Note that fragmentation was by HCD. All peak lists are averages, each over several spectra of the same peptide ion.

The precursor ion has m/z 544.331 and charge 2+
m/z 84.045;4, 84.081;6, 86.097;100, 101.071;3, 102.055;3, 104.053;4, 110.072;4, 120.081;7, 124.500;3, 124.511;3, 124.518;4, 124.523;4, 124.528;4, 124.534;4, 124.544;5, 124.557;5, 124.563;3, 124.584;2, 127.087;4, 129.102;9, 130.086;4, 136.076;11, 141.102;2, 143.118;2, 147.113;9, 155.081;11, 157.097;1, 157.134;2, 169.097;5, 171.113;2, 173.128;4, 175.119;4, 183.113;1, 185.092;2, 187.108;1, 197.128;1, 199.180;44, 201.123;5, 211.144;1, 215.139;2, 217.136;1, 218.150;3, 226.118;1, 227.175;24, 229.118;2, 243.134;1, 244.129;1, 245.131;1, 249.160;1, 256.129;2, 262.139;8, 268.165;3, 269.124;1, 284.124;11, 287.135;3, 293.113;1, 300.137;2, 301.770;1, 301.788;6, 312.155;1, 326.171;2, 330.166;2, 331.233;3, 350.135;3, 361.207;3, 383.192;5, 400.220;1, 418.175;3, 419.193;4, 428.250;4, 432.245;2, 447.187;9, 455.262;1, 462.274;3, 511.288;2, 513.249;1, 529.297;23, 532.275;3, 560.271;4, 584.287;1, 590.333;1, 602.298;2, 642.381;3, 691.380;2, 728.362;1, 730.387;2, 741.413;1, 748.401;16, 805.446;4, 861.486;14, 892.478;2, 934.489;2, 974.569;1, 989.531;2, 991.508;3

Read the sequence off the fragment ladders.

A neutral mass of 1086.647 Da follows from the precursor at m/z 544.331 with charge 2+.

Series: y; read from: C-terminus; start: water plus a proton (19.018):
y1 147.113: +128.095 = K
y2 218.150: +71.037 = A
y3 331.233: +113.083 = L/I
y4 462.274: +131.041 = M
y5 590.333: +128.059 = Q
y6 691.380: +101.047 = T
y7 748.401: +57.021 = G
y8 861.486: +113.085 = L/I
y9 974.569: +113.083 = L/I
The last y ion falls 113.09 short of MH+, which corresponds to L/I

The peptide in the match is ILIGTQMLAK, at 1086.647 Da by calculation. The steps do not tell L from I, so the letters chosen there are not shown by the ladders.

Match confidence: 99%
Ions assigned: 86.097 (immonium L/I), 199.180 (a2+), 227.175 (b2+), 748.401 (y7+), 861.486 (y8+), 129.102 (y1-H2O+), 147.113 (y1+), 84.081 (immonium K-NH3), 201.123 (y2-NH3+), 130.086 (y1-NH3+), 84.045 (immonium Q-NH3), 104.053 (immonium M), 101.071 (immonium Q), 331.233 (y3+), 218.150 (y2+), 462.274 (y4+), 418.175 (int. GTQM), 287.135 (int. GTQ), 691.380 (y6+), 171.113 (int. IG), 143.118 (int. IG-CO), 730.387 (y7-H2O+), 590.333 (y5+), 974.569 (y9+), 269.124 (int. GTQ-H2O), 245.131 (int. ML), 217.136 (int. ML-CO), 400.220 (int. IGTQ)